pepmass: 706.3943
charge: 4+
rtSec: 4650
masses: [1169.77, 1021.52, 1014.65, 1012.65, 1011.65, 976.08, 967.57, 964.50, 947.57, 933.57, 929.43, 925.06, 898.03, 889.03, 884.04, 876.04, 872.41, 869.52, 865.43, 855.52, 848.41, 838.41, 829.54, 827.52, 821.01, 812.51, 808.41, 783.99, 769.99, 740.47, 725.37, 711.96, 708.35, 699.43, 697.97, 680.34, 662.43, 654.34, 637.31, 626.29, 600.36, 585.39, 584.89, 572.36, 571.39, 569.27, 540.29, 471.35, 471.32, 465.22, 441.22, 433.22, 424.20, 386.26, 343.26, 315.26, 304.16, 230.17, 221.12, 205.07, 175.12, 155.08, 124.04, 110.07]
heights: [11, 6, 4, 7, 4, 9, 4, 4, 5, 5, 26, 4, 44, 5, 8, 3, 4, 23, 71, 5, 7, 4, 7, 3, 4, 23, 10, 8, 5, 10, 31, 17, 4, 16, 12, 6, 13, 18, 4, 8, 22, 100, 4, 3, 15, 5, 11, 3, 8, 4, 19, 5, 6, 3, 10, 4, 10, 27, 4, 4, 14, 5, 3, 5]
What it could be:
* [TMT6plex]-LQEVLK[TMT6plex]PGVGSGNGVGM[Oxidation]ANVHER (confident, 99%)
Modifications: a TMT 6/10/11-plex tag on the N-terminus, a TMT 6/10/11-plex tag on K6 and oxidation on M17
Chemical formula: C115[13C]8H206N34[15N]2O37S
Precursor mass error: +7.3 ppm
Intensity explained: 83%
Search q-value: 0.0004
Protein: histidine kinase (Dhaf_1339, B8G277)
Precursor neutral mass: 2821.548 Da
Assignments: imm. H (110.07); internal-PG (155.08); y1 (175.12); internal-GM[Oxidation] (205.07); y3²⁺ (221.12); cleaved tag (230.17); y2 (304.16); a1 (315.26); b1 (343.26); y3-NH3 (424.20); y8-CH4SO²⁺ (433.22); y3 (441.22); y8²⁺ (465.22); b2 (471.32); internal-LK[TMT6plex] (471.35); y4 (540.29); a3 (572.36); b6²⁺ (585.39); b3 (600.36); y5-NH3 (637.31); y5 (654.34); b8²⁺ (662.43); b4 (699.43); y6-NH3 (708.35); b9²⁺ (711.96); y6 (725.37); b10²⁺ (740.47); b11²⁺ (783.99); y7-CH4SO (808.41); b5 (812.51); y8-CH4SO (865.43); b13²⁺ (869.52); y7 (872.41); b14-H2O²⁺ (889.03); b14²⁺ (898.03); y8 (929.43); b15²⁺ (947.57); y9-CH4SO (964.50); b16-NH3²⁺ (967.57); b16²⁺ (976.08); y10-CH4SO (1021.52); b6 (1169.77)

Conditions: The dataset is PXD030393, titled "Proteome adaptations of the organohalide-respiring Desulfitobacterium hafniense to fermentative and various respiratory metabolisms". The origin of the sample is Desulfitobacterium hafniense DCB-2. Sample conditions: strain: DCB-2; material: cells; extract: OFF-Gel peptide fraction; fraction: 09. Protein cleavage by trypsin. Recorded with HCD fragmentation (instrument: Orbitrap Fusion Lumos).